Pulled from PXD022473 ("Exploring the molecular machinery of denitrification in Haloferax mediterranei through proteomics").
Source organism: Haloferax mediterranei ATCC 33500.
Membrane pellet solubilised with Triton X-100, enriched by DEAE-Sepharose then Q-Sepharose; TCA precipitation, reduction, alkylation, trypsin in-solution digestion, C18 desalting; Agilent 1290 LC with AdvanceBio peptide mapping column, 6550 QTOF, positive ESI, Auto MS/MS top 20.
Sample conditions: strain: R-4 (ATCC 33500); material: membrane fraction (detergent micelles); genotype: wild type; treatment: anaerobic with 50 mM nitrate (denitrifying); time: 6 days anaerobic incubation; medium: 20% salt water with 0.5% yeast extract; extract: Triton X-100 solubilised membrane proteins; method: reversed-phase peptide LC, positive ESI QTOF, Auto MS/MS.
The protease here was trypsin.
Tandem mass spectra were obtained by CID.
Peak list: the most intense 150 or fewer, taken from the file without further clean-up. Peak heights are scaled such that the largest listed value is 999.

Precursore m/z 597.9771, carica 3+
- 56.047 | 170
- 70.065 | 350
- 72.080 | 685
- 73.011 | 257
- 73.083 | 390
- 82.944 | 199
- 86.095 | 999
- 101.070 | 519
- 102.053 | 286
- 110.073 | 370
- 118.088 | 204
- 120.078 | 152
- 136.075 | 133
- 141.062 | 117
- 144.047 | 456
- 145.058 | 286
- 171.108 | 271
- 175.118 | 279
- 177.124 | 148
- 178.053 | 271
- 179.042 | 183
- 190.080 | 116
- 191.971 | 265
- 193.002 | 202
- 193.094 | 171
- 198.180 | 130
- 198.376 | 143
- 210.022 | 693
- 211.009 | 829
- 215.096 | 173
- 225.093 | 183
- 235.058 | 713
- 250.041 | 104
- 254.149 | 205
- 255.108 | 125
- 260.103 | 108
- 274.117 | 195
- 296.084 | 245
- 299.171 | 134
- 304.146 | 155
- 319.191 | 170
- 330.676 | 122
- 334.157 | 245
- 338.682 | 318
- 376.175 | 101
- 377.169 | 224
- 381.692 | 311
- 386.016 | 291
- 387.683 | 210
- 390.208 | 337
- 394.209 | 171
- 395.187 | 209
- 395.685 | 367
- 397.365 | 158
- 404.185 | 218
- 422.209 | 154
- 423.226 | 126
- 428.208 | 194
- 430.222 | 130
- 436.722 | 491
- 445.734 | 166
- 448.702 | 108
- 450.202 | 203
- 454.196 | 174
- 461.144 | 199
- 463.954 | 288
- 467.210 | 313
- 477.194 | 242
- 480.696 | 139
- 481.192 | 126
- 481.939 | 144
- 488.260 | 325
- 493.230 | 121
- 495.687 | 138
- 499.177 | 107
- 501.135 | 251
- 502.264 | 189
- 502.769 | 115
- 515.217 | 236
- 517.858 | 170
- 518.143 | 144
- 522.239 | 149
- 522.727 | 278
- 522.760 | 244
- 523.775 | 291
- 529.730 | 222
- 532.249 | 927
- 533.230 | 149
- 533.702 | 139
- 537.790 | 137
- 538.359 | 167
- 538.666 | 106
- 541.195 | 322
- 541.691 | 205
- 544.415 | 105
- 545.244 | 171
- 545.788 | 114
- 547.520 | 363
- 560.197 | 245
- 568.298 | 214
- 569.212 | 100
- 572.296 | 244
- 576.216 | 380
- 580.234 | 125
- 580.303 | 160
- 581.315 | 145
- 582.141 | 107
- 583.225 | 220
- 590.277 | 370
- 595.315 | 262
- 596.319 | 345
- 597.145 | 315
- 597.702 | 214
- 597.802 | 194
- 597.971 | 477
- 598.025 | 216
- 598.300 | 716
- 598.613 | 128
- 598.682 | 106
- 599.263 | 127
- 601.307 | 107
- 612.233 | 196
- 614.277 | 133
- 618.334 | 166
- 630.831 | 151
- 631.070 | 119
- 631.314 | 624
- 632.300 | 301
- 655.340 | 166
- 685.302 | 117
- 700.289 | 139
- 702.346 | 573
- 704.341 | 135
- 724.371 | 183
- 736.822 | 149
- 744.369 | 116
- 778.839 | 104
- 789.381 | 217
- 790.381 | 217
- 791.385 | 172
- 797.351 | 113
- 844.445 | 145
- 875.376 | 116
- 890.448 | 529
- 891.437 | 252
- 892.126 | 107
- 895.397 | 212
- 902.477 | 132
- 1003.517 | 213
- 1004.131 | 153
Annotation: imm(L/I) = 86.10 | y(4) = 532.25 | precursor+++ M+1 = 598.30 | imm(V) = 72.08 | y(5) = 631.31 | y(6) = 702.35 | b(9) = 890.45 | imm(Q) = 101.07 | b(9)-H2O++ = 436.72 | precursor+++ = 597.97 | imm(H) = 110.07 | imm(P) = 70.07 | b(8)++ = 381.69 | y(1) = 175.12 | b(12)-H2O++ = 572.30 | y(4)-NH3 = 515.22 | y(3) = 404.19 | y(7) = 789.38 | y(7) M+1 = 790.38 | b(10) = 1003.52 | y(7)++ = 395.19 | int(PVG) = 254.15 | b(10)++ = 502.26 | y(7) M+2 = 791.39 | b(9)++ = 445.73 | b(6) = 618.33 | b(4) = 422.21 | b(13)++ = 630.83 | b(12)++ = 581.32 | int(AVQ) = 299.17 | y(5)-NH3 = 614.28 | y(8) = 902.48 | b(8)-H2O = 744.37 | b(10)++ M+1 = 502.77 | b(11)++ = 545.79 | b(6)-NH3 = 601.31
Candidate sequences:
1. VANHPVGSQLSAVQNDR, probability 99%
Modifications: none; Chemical formula: C74H122N26O26; Precursor error: +4.0 ppm; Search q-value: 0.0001; Observed mass: 1790.909 Da; Order taken from the database: V1-H4, P5-V6, G7-S8, N15-D16